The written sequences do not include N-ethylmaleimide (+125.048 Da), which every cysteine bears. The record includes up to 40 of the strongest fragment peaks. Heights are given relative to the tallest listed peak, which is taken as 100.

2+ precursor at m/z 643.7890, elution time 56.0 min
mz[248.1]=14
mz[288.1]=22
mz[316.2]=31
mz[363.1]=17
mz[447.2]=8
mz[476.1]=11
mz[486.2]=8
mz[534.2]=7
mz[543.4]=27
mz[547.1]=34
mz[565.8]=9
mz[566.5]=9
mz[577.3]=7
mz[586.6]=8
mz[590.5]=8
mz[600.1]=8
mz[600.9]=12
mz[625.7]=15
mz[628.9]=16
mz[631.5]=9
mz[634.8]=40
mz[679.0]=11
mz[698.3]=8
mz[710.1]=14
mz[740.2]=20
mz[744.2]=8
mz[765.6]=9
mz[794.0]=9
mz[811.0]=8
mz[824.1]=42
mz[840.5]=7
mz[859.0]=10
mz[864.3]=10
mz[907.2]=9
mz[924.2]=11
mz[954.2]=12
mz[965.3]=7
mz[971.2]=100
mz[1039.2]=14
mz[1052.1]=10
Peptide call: SCFNYALDTK
Posterior probability: 99%
Calculated monoisotopic mass: 1285.5649 Da
Cleavages seen: 8 of 9
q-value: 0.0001
Order not shown by the fragments: T9-K10
Peaks accounted for: 248.1 is y2, 288.1 is a2, 316.2 is b2, 363.1 is y3, 476.1 is y4, 486.2 is y8^2, 547.1 is y5, 577.3 is b4, 600.1 is y9^2, 634.8 is prec-18^2, 710.1 is y6, 740.2 is b5, 811.0 is b6, 824.1 is y7, 907.2 is b7-17, 924.2 is b7, 971.2 is y8, 1039.2 is b8

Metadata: enzyme=trypsin. Instrument and fragmentation method: Orbitrap Fusion Lumos, CID. Low-resolution MS/MS; allow 0.5 m/z on fragment masses.